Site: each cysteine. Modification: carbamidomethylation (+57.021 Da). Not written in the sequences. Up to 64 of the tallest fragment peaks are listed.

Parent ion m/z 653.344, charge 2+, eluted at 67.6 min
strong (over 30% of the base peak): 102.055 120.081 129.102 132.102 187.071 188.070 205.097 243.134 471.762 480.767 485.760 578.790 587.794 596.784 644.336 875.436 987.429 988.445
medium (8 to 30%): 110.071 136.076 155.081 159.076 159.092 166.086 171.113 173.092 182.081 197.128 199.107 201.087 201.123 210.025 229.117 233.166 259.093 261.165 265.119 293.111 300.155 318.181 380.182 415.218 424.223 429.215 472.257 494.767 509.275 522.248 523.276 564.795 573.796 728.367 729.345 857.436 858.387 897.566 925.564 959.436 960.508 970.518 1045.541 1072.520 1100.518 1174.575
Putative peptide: EAKRNEFLGEL (high, 99%)
Formula: C57H92N16O19
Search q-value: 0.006
Neutral mass: 1304.673 Da
Residues the ladder does not order: E1-A2, K3-E6
Explained peaks: 102.055 [a1], 120.081 [imm F], 132.102 [y1], 173.092 [a2], 201.087 [b2], 243.134 [y2-H2O], 300.155 [y3-H2O], 318.181 [int. FLG], 429.215 [b7-H2O²⁺], 485.760 [b8-H2O²⁺], 494.767 [b8²⁺], 523.276 [b9²⁺], 578.790 [b10-H2O²⁺], 587.794 [b10²⁺], 644.336 [parent-H2O²⁺], 728.367 [b6], 875.436 [b7], 970.518 [b8-H2O], 1045.541 [b9], 1174.575 [b10]

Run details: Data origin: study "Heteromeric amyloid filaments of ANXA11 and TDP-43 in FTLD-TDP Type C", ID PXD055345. The sample under study is from Homo sapiens. Recorded for this sample: material: prefrontal cortex, sarkosyl-insoluble filament extract; clinical group: FTLD-TDP type C; extract: sarkosyl-insoluble, chymotrypsin digest; fraction: 1. The digestion used chymotrypsin. The measurements used Q Exactive Plus as the mass spectrometer and HCD for fragmentation.